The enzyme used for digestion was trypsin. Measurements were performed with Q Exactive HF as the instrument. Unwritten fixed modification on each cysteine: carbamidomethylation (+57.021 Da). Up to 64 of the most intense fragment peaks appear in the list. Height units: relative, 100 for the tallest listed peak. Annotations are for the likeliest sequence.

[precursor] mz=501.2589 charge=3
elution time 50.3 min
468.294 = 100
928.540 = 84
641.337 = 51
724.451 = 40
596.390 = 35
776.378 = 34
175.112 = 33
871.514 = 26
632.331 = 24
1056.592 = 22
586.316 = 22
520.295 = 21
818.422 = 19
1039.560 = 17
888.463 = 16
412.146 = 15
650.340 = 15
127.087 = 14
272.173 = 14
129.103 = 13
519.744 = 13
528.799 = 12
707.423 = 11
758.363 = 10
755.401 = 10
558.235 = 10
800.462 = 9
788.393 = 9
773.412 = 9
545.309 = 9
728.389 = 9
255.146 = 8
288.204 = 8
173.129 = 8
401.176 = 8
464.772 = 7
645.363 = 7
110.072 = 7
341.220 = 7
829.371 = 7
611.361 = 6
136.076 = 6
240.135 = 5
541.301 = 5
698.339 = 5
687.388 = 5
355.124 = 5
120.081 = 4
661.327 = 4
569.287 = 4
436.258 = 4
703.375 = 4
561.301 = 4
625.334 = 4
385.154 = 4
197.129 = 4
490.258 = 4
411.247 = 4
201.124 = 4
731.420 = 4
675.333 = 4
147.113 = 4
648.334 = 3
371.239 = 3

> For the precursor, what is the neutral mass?
From (m/z − 1.00728) × 3 we get 1500.755 Da.

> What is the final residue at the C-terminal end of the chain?
Arginine, i.e. R.

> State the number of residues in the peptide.
13 residues.

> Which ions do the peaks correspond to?
468.294 → y4
928.540 → y8
641.337 → y11-H2O++
724.451 → y6
596.390 → y5
871.514 → y7
1056.592 → y9
586.316 → y10++
520.295 → y9-NH3++
1039.560 → y9-NH3
650.340 → y11++
272.173 → y2
528.799 → y9++
707.423 → y6-NH3
255.146 → y2-NH3
464.772 → y8++
120.081 → Imm-F
436.258 → y7++
197.129 → int PV
371.239 → y3

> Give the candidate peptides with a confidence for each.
{"AMQDQGFQKPVPR": "99%"}

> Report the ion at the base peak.
That's y4 at m/z 468.294, in other words the last 4 residues (PVPR), charge 1+.